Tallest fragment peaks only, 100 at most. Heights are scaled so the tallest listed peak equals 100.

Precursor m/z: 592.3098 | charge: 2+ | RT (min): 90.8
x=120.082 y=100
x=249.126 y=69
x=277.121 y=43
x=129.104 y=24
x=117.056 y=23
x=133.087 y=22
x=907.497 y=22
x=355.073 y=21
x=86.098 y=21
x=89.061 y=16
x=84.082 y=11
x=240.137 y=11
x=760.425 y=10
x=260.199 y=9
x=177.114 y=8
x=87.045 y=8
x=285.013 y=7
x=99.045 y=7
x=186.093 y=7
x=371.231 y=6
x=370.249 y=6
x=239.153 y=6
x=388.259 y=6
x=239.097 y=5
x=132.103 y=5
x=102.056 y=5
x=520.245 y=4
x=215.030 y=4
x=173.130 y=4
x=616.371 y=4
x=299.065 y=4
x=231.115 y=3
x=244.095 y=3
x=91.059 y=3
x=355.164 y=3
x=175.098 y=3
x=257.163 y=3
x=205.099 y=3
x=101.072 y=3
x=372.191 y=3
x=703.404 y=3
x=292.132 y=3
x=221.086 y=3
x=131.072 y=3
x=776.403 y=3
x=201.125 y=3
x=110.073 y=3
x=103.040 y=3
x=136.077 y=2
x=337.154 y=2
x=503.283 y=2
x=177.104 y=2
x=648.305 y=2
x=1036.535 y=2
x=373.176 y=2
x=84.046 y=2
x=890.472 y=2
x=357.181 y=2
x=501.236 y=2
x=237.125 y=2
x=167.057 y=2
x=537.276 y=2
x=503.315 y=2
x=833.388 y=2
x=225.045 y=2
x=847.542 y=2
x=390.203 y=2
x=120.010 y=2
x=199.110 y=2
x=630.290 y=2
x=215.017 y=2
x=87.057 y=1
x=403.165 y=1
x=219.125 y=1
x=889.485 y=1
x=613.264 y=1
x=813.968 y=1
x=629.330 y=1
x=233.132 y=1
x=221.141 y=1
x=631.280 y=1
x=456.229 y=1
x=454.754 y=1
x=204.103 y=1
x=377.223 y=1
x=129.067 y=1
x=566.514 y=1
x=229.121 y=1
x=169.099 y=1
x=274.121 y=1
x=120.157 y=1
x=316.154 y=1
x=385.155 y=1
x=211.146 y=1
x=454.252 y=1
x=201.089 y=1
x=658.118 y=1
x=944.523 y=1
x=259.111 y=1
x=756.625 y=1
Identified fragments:
y1 +L: 132.10
y2 +K: 260.20
y3 +Q: 388.26
y4 +D: 503.28
y5 +L: 616.37
y6 +S: 703.40
y7 +G: 760.43
y8 +F: 907.50
y8++: 454.25
y9 +E: 1036.54
b2 +FE: 277.12
y3-H2O: 370.25
y3-NH3: 371.23
y8-H2O: 889.49
y8-NH3: 890.47
b2-H2O: 259.11
a2: 249.13
internal SL-CO: 173.13
internal FG-CO: 177.10
internal SL: 201.13
internal FG: 205.10
internal LD: 229.12
internal DQ: 244.10
internal QK: 257.16
internal FGS-H2O: 274.12
internal FGS: 292.13
internal SLD: 316.15
internal LDQ: 357.18
internal DQK: 372.19
internal GSLD: 373.18
imm E-H2O: 84.05
imm K-NH3: 84.08
imm L/I: 86.10
imm Q: 101.07
imm E: 102.06
imm F: 120.08
y8++ M+1: 454.75
Putative IDs:
#1 FEFGSLDQKL (firm, 99%)
PTMs: none | Intensity explained: 59% | Cleavages seen: 9 of 9 | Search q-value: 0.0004 | Source protein: Pumilio homolog 2 (PUM2, Q8TB72) | Protein positions: 784-793 | Protein's organism: Homo sapiens | Stretches of unproven order: none

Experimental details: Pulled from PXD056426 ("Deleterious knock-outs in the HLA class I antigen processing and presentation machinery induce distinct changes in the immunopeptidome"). Species sampled: Homo sapiens. HLA-I complexes immunoprecipitated with cross-linked W6/32 antibody from 10^8 cells, C18 desalting, iRT spike-in; Easy-nLC 1200 with 450 mm C18 column, 120 min gradient, Q Exactive HF-X, DDA Top20 and DIA. Conditions of this sample: strain: HAP1; material: cultured cells; extract: HLA class I immunopeptides (W6/32 immunoprecipitation). These peptides were analyzed without prior protease digestion. Fragmentation method: HCD.